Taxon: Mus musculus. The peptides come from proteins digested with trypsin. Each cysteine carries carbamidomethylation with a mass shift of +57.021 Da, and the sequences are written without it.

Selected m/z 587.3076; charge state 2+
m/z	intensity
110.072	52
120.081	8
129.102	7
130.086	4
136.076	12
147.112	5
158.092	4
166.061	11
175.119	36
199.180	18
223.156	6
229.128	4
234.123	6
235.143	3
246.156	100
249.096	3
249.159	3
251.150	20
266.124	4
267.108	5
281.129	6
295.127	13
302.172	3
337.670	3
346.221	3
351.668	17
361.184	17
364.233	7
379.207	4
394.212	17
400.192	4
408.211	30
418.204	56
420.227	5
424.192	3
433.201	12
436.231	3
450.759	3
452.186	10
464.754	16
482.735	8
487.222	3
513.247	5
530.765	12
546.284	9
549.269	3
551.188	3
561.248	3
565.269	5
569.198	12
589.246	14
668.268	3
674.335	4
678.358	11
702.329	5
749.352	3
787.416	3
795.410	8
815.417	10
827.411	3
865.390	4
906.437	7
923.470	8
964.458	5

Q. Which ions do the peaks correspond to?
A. 110.072 (imm H), 251.150 (b2), 530.765 (y8^2), 120.081 (imm F), 795.410 (y6), 923.470 (y7), 906.437 (y7-NH3), 129.102 (y1-H2O), 223.156 (a2), 420.227 (y3), 147.112 (y1), 379.207 (b3), 130.086 (y1-NH3), 549.269 (y4)

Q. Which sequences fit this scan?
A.
- IHQFVECLK, probability 99%

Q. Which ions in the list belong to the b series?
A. b2 and b3.

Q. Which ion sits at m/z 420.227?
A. Peak m/z 420.227 -> y3: the last 3 residues (CLK), charge 1+.